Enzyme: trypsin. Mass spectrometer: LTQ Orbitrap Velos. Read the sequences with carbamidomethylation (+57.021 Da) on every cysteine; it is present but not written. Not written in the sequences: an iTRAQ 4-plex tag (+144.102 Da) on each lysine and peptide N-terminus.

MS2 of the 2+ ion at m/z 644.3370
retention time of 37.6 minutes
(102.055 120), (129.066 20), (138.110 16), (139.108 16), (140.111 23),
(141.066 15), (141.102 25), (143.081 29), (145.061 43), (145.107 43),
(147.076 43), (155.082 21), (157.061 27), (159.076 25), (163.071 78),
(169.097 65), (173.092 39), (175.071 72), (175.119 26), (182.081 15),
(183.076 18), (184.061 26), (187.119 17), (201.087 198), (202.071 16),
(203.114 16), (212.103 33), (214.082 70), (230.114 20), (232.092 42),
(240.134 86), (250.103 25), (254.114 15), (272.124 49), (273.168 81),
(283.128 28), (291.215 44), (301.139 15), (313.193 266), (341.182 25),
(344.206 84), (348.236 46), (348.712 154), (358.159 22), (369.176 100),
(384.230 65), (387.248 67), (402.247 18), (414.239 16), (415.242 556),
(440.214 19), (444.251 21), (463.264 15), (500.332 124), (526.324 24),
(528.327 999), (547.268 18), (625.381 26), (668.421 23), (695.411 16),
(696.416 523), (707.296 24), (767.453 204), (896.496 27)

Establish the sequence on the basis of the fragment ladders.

Precursor m/z = 644.3370, charge = 2+, neutral mass = 1286.659 Da.

b series from the N-terminal end, starting value H+ (1.007):
b1 273.168: +272.161 = Q with the terminal +144.10
b2 344.206: +71.038 = A
b3 415.242: +71.036 = A
b4 528.327: +113.085 = L/I
b5 625.381: +97.054 = P
b6 696.416: +71.035 = A
b7 767.453: +71.037 = A
b8 896.496: +129.043 = E
From the final b ion to the whole peptide (MH+ minus water): 373.16 = a gap, left open

Reading, N- to C-terminus: QAALPAAE<373.16> (unresolved stretches are given as masses). L = Leu or Ile.

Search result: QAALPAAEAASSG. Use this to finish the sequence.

373.16: AASSG, 373.160 by calculation
The whole peptide comes to 1286.659 Da, against 1286.659 measured.

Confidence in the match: firm
What each peak is:
y2: 163.071
y3: 250.103
b1: 273.168
b2: 344.206
b3: 415.242
b4: 528.327
b5: 625.381
b6: 696.416
b7: 767.453
b8: 896.496
y2-H2O: 145.061
y3-H2O: 232.092
a3: 387.248
a4: 500.332
a6: 668.421
AS-H2O internal: 141.066
PA-CO internal: 141.102
AA internal: 143.081
SS-CO internal: 147.076
SS-H2O internal: 157.061
AS internal: 159.076
PA internal: 169.097
AE-CO internal: 173.092
SS internal: 175.071
AE-H2O internal: 183.076
AE internal: 201.087
AAS-H2O internal: 212.103
AAS internal: 230.114
PAA internal: 240.134
AAE-H2O internal: 254.114
AAE internal: 272.124
PAAE internal: 369.176
PAAEA internal: 440.214
imm(E): 102.055